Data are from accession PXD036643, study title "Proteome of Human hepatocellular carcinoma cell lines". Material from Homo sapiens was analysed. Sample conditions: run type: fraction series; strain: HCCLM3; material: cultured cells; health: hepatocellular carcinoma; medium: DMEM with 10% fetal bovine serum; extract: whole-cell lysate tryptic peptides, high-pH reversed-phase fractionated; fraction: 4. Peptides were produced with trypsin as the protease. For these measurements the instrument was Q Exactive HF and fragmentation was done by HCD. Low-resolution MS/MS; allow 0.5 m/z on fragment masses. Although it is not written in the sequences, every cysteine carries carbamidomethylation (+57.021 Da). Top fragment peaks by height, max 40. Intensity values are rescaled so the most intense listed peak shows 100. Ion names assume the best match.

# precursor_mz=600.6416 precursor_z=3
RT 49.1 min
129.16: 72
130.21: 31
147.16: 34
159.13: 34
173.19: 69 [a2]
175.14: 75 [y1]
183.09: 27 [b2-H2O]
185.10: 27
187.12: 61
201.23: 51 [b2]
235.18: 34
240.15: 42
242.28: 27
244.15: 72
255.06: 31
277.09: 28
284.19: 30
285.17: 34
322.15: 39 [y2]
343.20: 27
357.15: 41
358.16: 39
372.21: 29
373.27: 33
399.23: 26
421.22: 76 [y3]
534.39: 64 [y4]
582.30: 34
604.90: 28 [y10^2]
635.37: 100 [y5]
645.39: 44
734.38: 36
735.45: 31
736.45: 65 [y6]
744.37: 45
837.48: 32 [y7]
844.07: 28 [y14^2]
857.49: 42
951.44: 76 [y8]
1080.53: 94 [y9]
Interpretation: LSDFEKENTTTIVFR
Confidence in the match: 99%
Alternatives: none
Modifications: none | Calculated mass: 1798.9101 Da | Bond coverage: 12 of 14 | Source protein: Kinetochore-associated protein 1 (KNTC1, P50748) | Position in protein: 708-722 | Neutral mass: 1798.903 Da | Residues whose order the peaks leave open: D3-E5